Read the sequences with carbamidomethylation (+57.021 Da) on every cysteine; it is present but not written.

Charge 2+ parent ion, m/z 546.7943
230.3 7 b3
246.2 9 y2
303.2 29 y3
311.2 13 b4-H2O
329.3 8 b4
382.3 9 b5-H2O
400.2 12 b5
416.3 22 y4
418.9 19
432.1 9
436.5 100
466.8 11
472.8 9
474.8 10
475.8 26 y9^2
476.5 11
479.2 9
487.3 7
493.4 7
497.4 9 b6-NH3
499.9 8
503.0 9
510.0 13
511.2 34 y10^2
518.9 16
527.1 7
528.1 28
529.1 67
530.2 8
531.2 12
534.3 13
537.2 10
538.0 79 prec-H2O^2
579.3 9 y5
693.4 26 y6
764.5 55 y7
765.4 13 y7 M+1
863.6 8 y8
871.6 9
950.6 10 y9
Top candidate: AASVANYLGAR
Confidence: almost certain, 99%
Formula: C47H77N15O15
Calculated mass: 1091.5724 Da
Share of listed intensity explained: 49%
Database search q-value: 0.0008
Measured neutral mass: 1091.574 Da

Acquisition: The sample was digested using trypsin. Spectra were acquired on LTQ Orbitrap Elite. Fragment m/z values are accurate only to about 0.5.